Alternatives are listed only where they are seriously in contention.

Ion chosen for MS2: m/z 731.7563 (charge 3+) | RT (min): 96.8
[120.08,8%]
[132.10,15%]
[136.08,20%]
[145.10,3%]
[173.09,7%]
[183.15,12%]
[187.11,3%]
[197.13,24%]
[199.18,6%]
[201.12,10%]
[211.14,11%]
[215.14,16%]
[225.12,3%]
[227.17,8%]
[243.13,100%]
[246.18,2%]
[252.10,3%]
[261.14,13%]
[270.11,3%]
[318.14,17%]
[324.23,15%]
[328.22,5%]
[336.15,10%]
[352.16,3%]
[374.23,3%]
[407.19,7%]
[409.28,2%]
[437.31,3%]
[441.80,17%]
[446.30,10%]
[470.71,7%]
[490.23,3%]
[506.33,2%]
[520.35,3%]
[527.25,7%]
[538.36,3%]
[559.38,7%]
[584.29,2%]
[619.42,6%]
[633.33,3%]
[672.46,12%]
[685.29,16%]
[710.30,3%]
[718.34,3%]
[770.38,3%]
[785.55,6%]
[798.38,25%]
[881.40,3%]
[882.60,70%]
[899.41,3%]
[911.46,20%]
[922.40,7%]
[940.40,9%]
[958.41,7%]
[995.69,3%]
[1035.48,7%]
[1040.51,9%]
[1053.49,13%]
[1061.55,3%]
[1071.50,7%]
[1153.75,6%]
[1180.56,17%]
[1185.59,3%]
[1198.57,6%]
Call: VDHGFEILEGTLPLLITVVK - secure, 99%
Chemical formula: C103H169N23O29 | Calculated mass: 2192.2457 Da | Share of listed intensity explained: 43% | Bond coverage: 12 of 19 | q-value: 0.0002 | Protein match: Electron transfer flavoprotein subunit beta (THSYN_13015, A0A2K8U874)
Fragment matches: 246.18 (y2 +VK) | 446.30 (y4 +TV) | 559.38 (y5 +I) | 672.46 (y6 +L) | 785.55 (y7 +L) | 882.60 (y8 +P) | 441.80 (y8²⁺) | 995.69 (y9 +L) | 1153.75 (y11 +GT) | 352.16 (b3 +VDH) | 685.29 (b6 +GFE) | 798.38 (b7 +I) | 911.46 (b8 +L) | 1040.51 (b9 +E) | 1198.57 (b11 +GT) | 328.22 (y3-NH3) | 215.14 (y4-NH3²⁺) | 1180.56 (b11-H2O) | 187.11 (a2) | 770.38 (a7) | 324.23 (LPL internal) | 437.31 (LPLL internal) | 538.36 (PLLIT internal) | 120.08 (immonium F)

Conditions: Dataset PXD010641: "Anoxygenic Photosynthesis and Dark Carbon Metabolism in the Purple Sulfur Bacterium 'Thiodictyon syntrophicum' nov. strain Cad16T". The sample was prepared from Candidatus Thiodictyon syntrophicum str. Cad16. The proteins underwent trypsin digestion. The spectra come from Q Exactive, and fragmentation was by HCD.